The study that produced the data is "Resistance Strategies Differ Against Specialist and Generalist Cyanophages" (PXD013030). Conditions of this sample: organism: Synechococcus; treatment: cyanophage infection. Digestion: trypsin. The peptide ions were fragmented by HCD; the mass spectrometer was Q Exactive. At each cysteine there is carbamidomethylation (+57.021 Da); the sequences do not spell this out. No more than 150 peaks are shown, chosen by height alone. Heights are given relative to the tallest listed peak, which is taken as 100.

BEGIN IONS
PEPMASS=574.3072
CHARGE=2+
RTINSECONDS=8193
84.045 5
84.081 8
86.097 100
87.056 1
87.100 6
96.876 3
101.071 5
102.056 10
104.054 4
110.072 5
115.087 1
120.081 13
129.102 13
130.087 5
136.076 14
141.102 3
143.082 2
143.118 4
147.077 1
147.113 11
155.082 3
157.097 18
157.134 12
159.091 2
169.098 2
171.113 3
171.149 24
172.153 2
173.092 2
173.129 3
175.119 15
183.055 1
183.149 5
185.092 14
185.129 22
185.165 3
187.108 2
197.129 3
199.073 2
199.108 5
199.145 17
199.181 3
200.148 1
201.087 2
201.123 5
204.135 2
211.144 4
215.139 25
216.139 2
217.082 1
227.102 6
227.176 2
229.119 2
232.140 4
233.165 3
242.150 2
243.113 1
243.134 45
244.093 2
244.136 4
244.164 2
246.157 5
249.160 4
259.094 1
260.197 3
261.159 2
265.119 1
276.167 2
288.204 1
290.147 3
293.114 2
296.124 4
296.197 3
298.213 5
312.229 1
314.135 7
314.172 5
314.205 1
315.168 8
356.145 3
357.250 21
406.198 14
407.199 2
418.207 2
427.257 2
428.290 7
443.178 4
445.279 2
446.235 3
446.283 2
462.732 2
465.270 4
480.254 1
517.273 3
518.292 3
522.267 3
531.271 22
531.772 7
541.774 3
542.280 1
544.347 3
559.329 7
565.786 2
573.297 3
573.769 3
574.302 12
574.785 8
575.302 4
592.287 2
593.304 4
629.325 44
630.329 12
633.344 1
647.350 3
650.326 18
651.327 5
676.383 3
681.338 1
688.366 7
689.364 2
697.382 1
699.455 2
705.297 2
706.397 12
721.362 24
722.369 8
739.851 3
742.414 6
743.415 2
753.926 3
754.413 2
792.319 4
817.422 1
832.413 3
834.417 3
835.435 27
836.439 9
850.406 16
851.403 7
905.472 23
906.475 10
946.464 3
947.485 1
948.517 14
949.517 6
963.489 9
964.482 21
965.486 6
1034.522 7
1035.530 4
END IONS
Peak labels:
y1 175.119
y2 246.157
y4 446.235
y5 593.304
y6 650.326
y7 721.362
y8 850.406
y9 963.489
y10 1034.522
b2 185.129
b3 298.213
b4 427.257
y9-NH3 946.464
a2 157.134
internal ALE 314.172
immonium E-H2O 84.045
immonium L/I 86.097
immonium E 102.056
immonium F 120.081
immonium L/I isotope 87.100
y6 isotope 651.327
y7 isotope 722.369
y8 isotope 851.403
y10 isotope 1035.530
Candidate: LALEAGFAEAR
Probability: 0.99
Next best: none close
Mods: none
Molecular formula: C51H82N14O16
Error: -3.0 ppm
Share of listed intensity explained: 29%
Backbone bonds with an ion: 9 of 10
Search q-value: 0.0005
Precursor neutral mass: 1146.600 Da
Further peaks fit a co-eluting peptide: SPEEFMAPLK, charge 2, m/z 574.79; its peaks: y1 147.113, b2 185.092, y2 260.197, b3 314.135, y3 357.250, y4 428.290, b4 443.178, y5 559.329, y6 706.397, b7 792.319, y7 835.435, y8 964.482